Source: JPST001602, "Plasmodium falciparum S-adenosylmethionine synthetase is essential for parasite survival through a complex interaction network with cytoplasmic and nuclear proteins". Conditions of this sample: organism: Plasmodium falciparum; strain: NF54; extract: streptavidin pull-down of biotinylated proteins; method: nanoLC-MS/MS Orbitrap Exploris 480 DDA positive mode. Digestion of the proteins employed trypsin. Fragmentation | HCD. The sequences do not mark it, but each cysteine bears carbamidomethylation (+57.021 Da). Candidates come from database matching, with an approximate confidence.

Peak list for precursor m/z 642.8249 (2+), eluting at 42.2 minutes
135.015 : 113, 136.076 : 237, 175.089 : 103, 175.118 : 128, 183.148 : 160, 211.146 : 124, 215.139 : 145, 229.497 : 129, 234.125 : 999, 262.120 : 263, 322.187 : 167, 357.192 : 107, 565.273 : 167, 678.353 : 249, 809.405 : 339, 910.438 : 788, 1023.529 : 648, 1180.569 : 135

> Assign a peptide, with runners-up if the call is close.
NFLTMLNEFR (prob. 99%)

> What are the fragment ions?
* 175.118 = y1 +R
* 322.187 = y2 +F
* 565.273 = y4 +NE
* 678.353 = y5 +L
* 809.405 = y6 +M
* 910.438 = y7 +T
* 1023.529 = y8 +L
* 262.120 = b2 +NF
* 357.192 = b3-18
* 234.125 = a2
* 215.139 = internal LT

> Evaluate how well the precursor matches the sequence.
The calculated m/z comes out at 642.8239, for an error of +1.6 ppm.

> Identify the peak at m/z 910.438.
What appears at m/z 910.438 is y7, namely the last 7 residues (TMLNEFR), charge 1+.